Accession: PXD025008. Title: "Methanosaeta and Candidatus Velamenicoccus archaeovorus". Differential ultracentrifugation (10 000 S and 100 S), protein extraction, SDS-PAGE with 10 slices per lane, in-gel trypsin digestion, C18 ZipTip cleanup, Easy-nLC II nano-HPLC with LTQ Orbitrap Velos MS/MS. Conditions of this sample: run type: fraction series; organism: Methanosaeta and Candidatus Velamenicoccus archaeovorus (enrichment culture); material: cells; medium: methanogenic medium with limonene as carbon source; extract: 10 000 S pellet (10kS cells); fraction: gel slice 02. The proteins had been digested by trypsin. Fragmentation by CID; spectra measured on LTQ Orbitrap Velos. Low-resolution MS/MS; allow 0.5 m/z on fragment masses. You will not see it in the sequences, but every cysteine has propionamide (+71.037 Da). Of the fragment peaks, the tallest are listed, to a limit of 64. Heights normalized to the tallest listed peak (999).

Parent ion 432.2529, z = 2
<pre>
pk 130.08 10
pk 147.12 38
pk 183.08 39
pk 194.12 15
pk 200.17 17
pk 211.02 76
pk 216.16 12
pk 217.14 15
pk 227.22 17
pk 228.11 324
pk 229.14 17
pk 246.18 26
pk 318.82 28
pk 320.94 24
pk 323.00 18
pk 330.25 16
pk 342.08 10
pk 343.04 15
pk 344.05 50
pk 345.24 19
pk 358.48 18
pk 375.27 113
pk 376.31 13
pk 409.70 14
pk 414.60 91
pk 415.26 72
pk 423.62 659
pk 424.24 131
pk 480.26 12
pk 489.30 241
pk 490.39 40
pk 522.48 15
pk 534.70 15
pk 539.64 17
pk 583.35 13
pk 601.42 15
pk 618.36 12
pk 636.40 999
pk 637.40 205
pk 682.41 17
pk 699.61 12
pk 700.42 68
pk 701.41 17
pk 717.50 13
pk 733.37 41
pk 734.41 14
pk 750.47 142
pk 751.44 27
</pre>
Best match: LNFGSVVK
ID confidence: near certain, 99%
Mods: none
Precursor mass error: -0.0 ppm
Matched intensity: 80%
Bond coverage: 5 of 7
Neutral mass: 862.491 Da
Fragment ions: 147.12 -> y1; 246.18 -> y2; 489.30 -> y5; 636.40 -> y6; 318.82 -> y6^2+; 750.47 -> y7; 228.11 -> b2; 375.27 -> b3; 733.37 -> y7-NH3; 211.02 -> b2-NH3; 700.42 -> b7-NH3; 423.62 -> precursor-H2O^2+; 376.31 -> b3 iso1; 490.39 -> y5 iso1; 637.40 -> y6 iso1; 701.41 -> b7-NH3 iso1; 734.41 -> y7-NH3 iso1; 751.44 -> y7 iso1